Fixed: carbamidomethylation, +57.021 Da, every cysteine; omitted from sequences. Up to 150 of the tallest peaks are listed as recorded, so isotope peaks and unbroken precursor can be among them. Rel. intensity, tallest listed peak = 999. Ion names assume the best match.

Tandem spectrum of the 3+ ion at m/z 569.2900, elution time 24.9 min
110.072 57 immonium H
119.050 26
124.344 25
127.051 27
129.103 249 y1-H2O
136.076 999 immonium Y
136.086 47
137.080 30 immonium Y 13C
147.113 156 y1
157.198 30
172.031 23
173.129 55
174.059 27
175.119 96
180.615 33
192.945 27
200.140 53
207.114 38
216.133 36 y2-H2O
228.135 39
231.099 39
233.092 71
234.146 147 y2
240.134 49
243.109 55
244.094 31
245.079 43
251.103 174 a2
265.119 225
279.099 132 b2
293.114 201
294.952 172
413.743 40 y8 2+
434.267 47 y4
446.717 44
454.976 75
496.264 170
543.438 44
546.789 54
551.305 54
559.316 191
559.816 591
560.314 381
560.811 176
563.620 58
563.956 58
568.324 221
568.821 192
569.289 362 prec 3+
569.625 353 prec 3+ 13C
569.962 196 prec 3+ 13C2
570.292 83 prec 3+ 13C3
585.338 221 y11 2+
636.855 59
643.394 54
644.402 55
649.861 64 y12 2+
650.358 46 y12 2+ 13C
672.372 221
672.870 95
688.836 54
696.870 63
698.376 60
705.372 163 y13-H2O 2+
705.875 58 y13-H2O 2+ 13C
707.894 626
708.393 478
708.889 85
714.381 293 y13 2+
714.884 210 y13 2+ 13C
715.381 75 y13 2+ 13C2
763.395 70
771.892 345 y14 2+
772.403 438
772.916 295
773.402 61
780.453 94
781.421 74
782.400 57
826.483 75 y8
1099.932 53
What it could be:
  YN[Deamidated]EESQKHAALSLSK: 90%
Modifications: deamidation on N2 | Formula: C73H116N20O27 | Calculated mass: 1704.8319 Da | Mass error: +9.5 ppm | Intensity explained: 41% | Bonds covered: 8 of 14 | Protein: Integrin-linked kinase-associated serine/threonine phosphatase 2C (ILKAP, Q9H0C8) | Residues: 244-258 | Species: Homo sapiens | Residues the ladder does not order: S5-K7, H8-L11, S12-L13

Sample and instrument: Sample from Homo sapiens. Proteins were subjected to digestion with trypsin. Fragment ions were generated by HCD.